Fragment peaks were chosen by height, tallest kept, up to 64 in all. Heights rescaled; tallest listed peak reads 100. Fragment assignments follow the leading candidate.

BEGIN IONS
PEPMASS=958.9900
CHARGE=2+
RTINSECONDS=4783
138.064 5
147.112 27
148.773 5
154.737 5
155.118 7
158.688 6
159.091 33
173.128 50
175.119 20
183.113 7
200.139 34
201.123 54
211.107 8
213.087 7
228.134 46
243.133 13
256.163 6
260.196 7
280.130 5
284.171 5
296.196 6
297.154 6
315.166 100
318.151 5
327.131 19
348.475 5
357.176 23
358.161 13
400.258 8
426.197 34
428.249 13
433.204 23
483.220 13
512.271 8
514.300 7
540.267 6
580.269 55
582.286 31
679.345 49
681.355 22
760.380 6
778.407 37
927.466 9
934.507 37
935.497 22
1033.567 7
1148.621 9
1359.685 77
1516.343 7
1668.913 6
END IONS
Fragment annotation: 147.112 = y_1+ +K, 433.204 = y_4+ +GND, 580.269 = y_5+ +F, 679.345 = y_6+ +V, 778.407 = y_7+ +V, 1033.567 = y_10+ +VGV, 1359.685 = y_13+ +PDN, 201.123 = b_2+ +SL, 315.166 = b_3+ +N, 428.249 = b_4+ +L, 183.113 = b_2-H2O+, 297.154 = b_3-H2O+, 540.267 = b_5-NH3+, 173.128 = a_2+, 400.258 = a_4+, 200.139 = internal-LN-CO, 213.087 = internal-PD, 228.134 = internal-LN, 243.133 = internal-LE, 256.163 = internal-VGV, 327.131 = internal-PDN, 357.176 = internal-NLE, 426.197 = internal-PDNV, 483.220 = internal-PDNVG, 582.286 = internal-PDNVGV
Matches:
1) SLNLEPDNVGVVVFGNDK picked at isotope +1 (90%)
Modified residues: none
Calculated mass: 1914.9687 Da
Share of listed intensity explained: 74%
Bonds covered: 10 of 17
Source protein: ATP synthase F(1) complex subunit alpha, mitochondrial (ATP5F1A, P25705)
Position in protein: 106-123
Organism: Homo sapiens
Observed mass: 1915.965 Da (M+1 peak)

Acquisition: In terms of species, the sample is from Homo sapiens. Recorded for this sample: clinical group: rheumatoid arthritis; material: CD8+ T cells; treatment: tocilizumab; time: 4 months; method: LC-MS/MS Q Exactive. The technique used to fragment the peptides was HCD.